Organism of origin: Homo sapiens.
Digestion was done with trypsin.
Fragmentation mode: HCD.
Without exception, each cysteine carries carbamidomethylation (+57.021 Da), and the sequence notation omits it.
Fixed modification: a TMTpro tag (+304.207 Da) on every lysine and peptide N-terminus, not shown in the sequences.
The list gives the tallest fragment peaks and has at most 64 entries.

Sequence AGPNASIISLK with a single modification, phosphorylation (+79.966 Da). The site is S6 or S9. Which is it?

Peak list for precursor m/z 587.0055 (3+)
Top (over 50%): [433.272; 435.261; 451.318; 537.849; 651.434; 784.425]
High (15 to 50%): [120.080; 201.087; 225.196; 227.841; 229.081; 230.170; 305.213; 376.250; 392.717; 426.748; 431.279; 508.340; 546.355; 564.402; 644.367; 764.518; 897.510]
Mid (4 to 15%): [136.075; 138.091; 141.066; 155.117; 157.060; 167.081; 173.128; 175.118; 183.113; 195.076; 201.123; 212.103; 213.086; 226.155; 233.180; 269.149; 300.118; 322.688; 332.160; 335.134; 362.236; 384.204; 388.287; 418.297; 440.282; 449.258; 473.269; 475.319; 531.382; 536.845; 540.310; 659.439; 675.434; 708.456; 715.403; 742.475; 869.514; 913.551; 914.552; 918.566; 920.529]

y3 at 651.434 and y4 at 764.518 can be explained by S6 but not by S9. Site assignment: S6 (AGPNAS[Phospho]IISLK).

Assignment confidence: 99%
Fragment ions: 305.213 -> cleaved tag | 376.250 -> b1 | 433.272 -> b2 | 451.318 -> y1 | 564.402 -> y2 | 644.367 -> b4 | 651.434 -> y3 | 715.403 -> b5 | 764.518 -> y4 | 784.425 -> b6-H3PO4 | 897.510 -> b7-H3PO4